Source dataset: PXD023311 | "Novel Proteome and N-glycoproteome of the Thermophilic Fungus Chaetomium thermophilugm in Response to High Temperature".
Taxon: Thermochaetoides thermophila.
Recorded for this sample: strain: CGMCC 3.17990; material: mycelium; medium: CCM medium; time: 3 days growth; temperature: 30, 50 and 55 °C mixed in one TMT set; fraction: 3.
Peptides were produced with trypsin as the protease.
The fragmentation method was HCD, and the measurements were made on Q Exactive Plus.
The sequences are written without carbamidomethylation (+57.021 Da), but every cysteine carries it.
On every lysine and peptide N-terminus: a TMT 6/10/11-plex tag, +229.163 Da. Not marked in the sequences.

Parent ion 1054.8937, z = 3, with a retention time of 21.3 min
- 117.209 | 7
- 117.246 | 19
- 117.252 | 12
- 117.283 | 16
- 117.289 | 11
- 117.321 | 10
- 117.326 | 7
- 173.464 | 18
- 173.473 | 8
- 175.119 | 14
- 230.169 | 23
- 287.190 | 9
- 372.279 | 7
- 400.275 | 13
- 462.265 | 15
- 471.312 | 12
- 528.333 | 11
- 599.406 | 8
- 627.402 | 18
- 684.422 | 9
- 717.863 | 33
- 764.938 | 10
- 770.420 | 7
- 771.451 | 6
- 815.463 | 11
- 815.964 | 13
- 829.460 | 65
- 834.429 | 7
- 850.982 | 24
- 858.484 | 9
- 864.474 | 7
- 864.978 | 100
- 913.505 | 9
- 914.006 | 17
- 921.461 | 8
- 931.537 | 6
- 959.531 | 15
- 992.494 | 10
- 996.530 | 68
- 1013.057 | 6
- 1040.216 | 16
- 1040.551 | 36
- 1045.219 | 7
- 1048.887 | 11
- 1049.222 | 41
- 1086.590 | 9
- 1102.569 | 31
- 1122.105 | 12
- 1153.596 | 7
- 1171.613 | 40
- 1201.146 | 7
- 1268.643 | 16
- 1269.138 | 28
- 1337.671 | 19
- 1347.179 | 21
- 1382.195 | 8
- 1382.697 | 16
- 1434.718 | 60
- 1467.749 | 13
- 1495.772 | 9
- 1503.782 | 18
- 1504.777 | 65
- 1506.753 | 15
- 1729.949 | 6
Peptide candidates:
#1 GLAGVGSSTPDKEAPPTFASAATETSVR, probability 99%
Monoisotopic mass: 3161.6610 Da
Intensity explained: 66%
Cleavages seen: 19 of 27
Stretches of unproven order: P10-D11, P16-F18, A21-E24, T25-V27
Annotation: 175.119 y1, 230.169 tag ion, 287.190 b1, 372.279 a2, 400.275 b2, 462.265 y4, 471.312 b3, 528.333 b4, 599.406 a5, 627.402 b5, 684.422 b6, 717.863 y14++, 764.938 b12++, 770.420 int PDKEA, 771.451 b7, 829.460 b13++, 834.429 y8, 858.484 b8, 864.978 b14++, 913.505 b15++, 914.006 b15++ iso1, 921.461 y9, 931.537 a9, 959.531 b9, 992.494 y10, 996.530 y17++, 1048.887 parent-H2O+++, 1049.222 parent-NH3+++, 1102.569 y19++, 1153.596 b11-H2O, 1171.613 b11, 1268.643 y23++, 1269.138 y23++ iso1, 1337.671 y13, 1382.195 y26++, 1382.697 y26++ iso1, 1434.718 y14